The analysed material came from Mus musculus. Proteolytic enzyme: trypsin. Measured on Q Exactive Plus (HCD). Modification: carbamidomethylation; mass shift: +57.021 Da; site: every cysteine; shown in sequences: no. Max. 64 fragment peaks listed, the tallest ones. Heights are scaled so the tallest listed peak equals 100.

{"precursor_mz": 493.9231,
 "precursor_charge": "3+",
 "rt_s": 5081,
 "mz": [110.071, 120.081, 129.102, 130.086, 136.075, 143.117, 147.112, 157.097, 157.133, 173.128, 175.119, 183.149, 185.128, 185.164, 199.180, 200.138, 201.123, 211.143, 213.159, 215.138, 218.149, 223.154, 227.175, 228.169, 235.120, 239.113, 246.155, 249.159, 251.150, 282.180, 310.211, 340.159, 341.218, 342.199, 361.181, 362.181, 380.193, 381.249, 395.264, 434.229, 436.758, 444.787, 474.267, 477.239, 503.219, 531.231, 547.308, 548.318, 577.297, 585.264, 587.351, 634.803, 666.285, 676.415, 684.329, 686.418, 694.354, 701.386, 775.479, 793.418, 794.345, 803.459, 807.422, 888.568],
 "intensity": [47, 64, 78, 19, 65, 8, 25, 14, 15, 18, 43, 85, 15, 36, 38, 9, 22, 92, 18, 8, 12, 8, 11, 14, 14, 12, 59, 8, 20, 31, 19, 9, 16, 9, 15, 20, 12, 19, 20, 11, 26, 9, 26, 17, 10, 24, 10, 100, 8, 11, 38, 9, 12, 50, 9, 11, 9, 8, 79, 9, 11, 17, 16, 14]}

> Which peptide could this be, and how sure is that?
THTYYQVLIDAR
Assignment confidence: very strong

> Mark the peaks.
175.119 [y1] | 246.155 [y2] | 361.181 [y3] | 474.267 [y4] | 587.351 [y5] | 686.418 [y6] | 239.113 [b2] | 340.159 [b3] | 503.219 [b4] | 666.285 [b5] | 794.345 [b6] | 341.218 [QVL internal] | 342.199 [LID internal] | 110.071 [immonium H] | 136.075 [immonium Y]

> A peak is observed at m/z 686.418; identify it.
m/z 686.418 is y6: the last 6 residues (VLIDAR), charge 1+.